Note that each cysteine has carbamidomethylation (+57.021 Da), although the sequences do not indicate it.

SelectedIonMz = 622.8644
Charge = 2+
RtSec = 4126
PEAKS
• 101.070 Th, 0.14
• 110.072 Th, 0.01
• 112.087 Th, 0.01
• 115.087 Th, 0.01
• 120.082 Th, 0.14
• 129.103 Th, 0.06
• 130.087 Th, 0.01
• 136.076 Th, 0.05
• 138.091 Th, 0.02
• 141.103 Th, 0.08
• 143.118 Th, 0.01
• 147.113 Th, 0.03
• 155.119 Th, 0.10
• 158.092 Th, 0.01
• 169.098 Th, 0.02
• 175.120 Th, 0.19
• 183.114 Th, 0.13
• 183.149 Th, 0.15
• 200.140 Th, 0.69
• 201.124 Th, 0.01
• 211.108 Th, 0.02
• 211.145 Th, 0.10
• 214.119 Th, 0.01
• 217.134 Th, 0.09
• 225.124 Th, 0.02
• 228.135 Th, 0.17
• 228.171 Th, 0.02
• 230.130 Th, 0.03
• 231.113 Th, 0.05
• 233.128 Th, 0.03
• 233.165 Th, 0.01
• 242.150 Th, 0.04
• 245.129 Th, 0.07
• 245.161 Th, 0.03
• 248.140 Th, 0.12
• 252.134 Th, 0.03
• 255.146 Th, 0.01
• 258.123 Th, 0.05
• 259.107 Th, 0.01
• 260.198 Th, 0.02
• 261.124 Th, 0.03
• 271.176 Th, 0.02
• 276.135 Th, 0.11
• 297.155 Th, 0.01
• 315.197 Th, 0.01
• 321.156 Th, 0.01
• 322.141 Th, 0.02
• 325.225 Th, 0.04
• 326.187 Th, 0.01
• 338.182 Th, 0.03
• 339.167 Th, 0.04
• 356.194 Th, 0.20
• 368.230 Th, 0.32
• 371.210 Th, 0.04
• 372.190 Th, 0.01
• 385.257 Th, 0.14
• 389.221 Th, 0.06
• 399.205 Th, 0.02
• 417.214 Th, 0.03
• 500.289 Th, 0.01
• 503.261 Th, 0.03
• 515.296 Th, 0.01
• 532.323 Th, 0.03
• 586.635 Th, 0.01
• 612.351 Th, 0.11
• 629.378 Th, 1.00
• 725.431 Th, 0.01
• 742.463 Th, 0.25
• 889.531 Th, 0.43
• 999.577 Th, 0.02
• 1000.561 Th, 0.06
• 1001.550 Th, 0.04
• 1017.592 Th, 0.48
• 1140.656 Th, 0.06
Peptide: NIQFIPFPIR, near certain, 99%
PTMs: none
Chemical formula: C61H93N15O13
Monoisotopic mass: 1243.7077 Da
Backbone bonds with an ion: 7 of 9
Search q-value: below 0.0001
Order not shown by the fragments: N1-I2, P8-I9
Peak assignments: 629.378 y5, 200.140 a2, 1017.592 y8, 889.531 y7, 368.230 y3-NH3, 742.463 y6, 356.194 b3, 175.120 y1, 228.135 b2, 183.149 int(IP-CO), 385.257 y3, 101.070 imm Q, 120.082 imm F, 248.140 int(QF-CO), 276.135 int(QF), 612.351 y5-NH3, 211.145 int(IP), 217.134 int(PF-CO), 245.129 int(PF), 1000.561 y8-NH3, 389.221 int(IQF), 242.150 int(IQ), 339.167 b3-NH3, 532.323 y4, 503.261 b4, 338.182 b3-H2O, 271.176 y2-NH3, 211.108 b2-NH3, 158.092 y1-NH3, 725.431 y6-NH3, 515.296 y4-NH3, 315.197 y5^2, 112.087 imm R-NH3

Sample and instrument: Recorded for this sample: material: cell pellet. The peptides result from digestion with trypsin. Spectra were acquired on Q Exactive.